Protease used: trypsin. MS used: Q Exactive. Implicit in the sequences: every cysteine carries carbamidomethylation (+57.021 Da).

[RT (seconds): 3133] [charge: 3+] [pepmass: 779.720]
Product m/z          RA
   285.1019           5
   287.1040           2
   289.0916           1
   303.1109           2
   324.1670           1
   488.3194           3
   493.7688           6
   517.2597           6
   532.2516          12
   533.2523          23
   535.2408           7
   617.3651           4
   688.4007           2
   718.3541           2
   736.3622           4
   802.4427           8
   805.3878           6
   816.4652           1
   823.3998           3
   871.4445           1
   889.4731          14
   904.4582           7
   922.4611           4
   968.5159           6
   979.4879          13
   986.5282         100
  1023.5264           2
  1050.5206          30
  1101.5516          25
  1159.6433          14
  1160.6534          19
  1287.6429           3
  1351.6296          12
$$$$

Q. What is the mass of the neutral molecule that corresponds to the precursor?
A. 2336.138 Da; that is (m/z − 1.00728) times 3.

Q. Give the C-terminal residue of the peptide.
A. That is arginine (R).

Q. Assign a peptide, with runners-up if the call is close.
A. {"SVHPDSLSVGAWDPSNAESLIR": "confident, 99%"}

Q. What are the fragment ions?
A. 324.1670 b3, 488.3194 y4, 493.7688 y9²⁺, 617.3651 y5, 688.4007 y6, 718.3541 b7-H2O, 736.3622 b7, 802.4427 y7, 805.3878 b8-H2O, 823.3998 b8, 889.4731 y8, 904.4582 b9-H2O, 922.4611 b9, 968.5159 y9-H2O, 979.4879 b10, 986.5282 y9, 1050.5206 b11, 1101.5516 y10, 1287.6429 y11, 1351.6296 b13